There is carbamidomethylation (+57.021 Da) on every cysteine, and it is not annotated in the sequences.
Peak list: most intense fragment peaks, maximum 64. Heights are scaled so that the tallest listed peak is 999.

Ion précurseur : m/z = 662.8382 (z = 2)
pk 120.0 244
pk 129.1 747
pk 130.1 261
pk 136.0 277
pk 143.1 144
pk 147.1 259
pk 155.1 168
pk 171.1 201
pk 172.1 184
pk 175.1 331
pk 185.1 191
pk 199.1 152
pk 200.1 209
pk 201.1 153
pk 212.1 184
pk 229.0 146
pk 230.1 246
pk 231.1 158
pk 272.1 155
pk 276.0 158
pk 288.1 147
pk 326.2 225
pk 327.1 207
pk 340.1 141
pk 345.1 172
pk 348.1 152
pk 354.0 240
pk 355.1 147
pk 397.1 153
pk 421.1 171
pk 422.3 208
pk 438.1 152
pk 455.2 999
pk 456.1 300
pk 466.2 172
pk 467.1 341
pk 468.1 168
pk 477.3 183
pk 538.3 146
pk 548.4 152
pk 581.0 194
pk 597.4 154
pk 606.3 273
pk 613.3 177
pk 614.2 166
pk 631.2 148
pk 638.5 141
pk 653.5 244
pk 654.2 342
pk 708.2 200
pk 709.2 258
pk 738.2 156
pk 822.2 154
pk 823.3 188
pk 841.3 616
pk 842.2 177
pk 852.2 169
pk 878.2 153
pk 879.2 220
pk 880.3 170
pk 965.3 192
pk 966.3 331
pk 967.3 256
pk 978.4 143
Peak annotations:
y1-H2O 129.1
y1 147.1
b2 200.1
a3 229.0
y3-H2O 340.1
b4-NH3 354.0
y4-NH3 438.1
y4 455.2
y4 isotope 456.1
b5-H2O 466.2
b5-NH3 467.1
y6 613.3
precursor-H2O^2+ 654.2
y8-H2O 823.3
y8 841.3
y8 isotope 842.2
Best candidate: QAGNLPMSAPPNK
Probability correct: 99%
Competing matches: none in contention
Modifications: none; Intensity explained: 36%; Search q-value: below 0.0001; Organism: Drosophila melanogaster

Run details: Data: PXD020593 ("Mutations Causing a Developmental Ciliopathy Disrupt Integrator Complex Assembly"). Species in the dataset: Drosophila melanogaster and Homo sapiens. Experimental condition: strain: S2. The enzyme used for digestion was trypsin. Measurements were performed with Orbitrap Fusion as the instrument. MS2 resolution: low (0.5 m/z tolerance).